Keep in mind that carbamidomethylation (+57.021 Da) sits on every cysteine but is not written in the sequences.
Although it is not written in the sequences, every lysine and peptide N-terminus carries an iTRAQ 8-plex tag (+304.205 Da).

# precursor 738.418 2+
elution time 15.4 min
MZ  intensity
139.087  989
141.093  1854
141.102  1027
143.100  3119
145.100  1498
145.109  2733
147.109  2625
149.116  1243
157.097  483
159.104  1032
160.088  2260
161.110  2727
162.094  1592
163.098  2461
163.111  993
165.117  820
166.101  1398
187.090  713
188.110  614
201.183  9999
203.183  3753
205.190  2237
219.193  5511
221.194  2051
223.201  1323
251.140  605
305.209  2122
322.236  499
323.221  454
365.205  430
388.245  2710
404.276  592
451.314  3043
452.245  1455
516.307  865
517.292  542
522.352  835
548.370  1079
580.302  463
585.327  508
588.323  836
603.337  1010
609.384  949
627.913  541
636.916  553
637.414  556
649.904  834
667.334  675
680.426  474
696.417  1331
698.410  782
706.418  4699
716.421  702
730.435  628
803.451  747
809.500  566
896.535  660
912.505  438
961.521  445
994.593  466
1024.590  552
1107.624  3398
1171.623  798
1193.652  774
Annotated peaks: 451.314 = y1+ +K; 522.352 = y2+ +A; 609.384 = y3+ +S; 696.417 = y4+ +S; 809.500 = y5+ +L; 896.535 = y6+ +S; 1024.590 = y7+ +Q; 452.245 = b1+ +M(ox); 580.302 = b2+ +Q; 667.334 = b3+ +S; 516.307 = b2-CH4SO+; 603.337 = b3-CH4SO+; 716.421 = b4-CH4SO+; 803.451 = b5-CH4SO+; 961.521 = b7-CH4SO+; 706.418 = precursor-CH4SO++; 305.209 = cleaved tag
Proposed peptides:
* M(ox)QSLSSAK [90%]
Formula: C48[13C]14H110N16[15N]2O20S
Monoisotopic mass: 1474.8275 Da
Bonds covered: 7 of 7
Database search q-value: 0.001
Protein's organism: Microcystis aeruginosa

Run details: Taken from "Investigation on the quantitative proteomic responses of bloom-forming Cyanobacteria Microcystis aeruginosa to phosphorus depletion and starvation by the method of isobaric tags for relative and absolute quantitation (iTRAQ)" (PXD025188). The sample comes from Microcystis aeruginosa. Experimental condition: strain: FACHB-905; material: cells; medium: BG-11 with varied phosphorus; time: 7 days; mixed conditions: phosphorus 5.4 mg/L (2 replicates), 0.054 mg/L (3 replicates), 0 mg/L (3 replicates); fraction: SCX fraction 7. The protease used was trypsin. Note that the data were acquired on Q Exactive HF with HCD fragmentation.